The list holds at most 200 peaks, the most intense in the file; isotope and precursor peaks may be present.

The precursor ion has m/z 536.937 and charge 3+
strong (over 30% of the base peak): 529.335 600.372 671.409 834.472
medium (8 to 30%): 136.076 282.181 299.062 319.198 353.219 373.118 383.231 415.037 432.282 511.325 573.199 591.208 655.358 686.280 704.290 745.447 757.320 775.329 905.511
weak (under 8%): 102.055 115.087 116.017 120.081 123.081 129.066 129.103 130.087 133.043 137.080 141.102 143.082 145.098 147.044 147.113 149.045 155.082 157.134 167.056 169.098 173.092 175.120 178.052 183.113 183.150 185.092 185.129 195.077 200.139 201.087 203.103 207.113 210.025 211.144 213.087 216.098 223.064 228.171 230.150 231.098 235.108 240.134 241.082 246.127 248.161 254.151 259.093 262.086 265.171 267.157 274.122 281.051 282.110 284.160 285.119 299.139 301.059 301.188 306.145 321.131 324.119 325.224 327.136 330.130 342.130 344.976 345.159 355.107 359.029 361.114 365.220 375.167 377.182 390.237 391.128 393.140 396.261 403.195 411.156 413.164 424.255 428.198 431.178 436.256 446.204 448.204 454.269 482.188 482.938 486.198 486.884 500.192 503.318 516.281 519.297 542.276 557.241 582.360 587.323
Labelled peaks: 102.055 (E immonium), 115.087 (AA-CO internal), 129.103 (y1-H2O), 130.087 (y1-NH3), 133.043 (C(cam) immonium), 136.076 (Y immonium), 137.080 (Y immonium 13C), 141.102 (AP-CO internal), 143.082 (AA internal), 147.113 (y1), 157.134 (LA-CO internal), 169.098 (AP internal), 173.092 (a2), 183.150 (PL-CO internal), 185.129 (LA internal), 201.087 (b2), 203.103 (ET-CO internal), 207.113 (AY-CO internal), 211.144 (PL internal), 213.087 (ET-H2O internal), 230.150 (y2-H2O), 231.098 (ET internal), 235.108 (AY internal), 240.134 (AAP internal), 241.082 (EE-H2O internal), 246.127 (C[Carbamidomethyl]L-CO internal), 248.161 (y2), 259.093 (EE internal), 262.086 (TC[Carbamidomethyl] internal), 265.171 (y5++), 274.122 (C[Carbamidomethyl]L internal), 282.181 (APL internal), 301.188 (y3-H2O), 306.145 (AYA internal), 319.198 (y3), 330.130 (b3), 345.159 (C[Carbamidomethyl]LA internal), 353.219 (AAPL internal), 373.118 (ETC[Carbamidomethyl]-H2O internal), 375.167 (TC[Carbamidomethyl]L internal), 377.182 (AYAA internal), 383.231 (PLAT internal), 391.128 (ETC[Carbamidomethyl] internal), 403.195 (YAAP internal), 413.164 (b4-H2O), 431.178 (b4), 432.282 (y4), 446.204 (TC[Carbamidomethyl]LA internal), 511.325 (y5-H2O), 529.335 (y5), 573.199 (b5-H2O), 582.360 (y6-H2O), 591.208 (b5), 600.372 (y6), 671.409 (y7), 686.280 (b6-H2O), 704.290 (b6), 757.320 (b7-H2O), 775.329 (b7), 834.472 (y8), 905.511 (y9)
Best candidate: AEETC[Carbamidomethyl]LAYAAPLATK, 0.99
Explained intensity: 78%; Measured neutral mass: 1607.789 Da

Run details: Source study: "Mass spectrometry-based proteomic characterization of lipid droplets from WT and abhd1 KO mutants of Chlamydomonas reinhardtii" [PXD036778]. Origin (species): Chlamydomonas reinhardtii. Conditions of this sample: material: isolated lipid droplets; treatment: nitrogen starvation; genotype: abhd1-2 knockout. The digestion used trypsin. The instrument in this experiment was Q Exactive HF.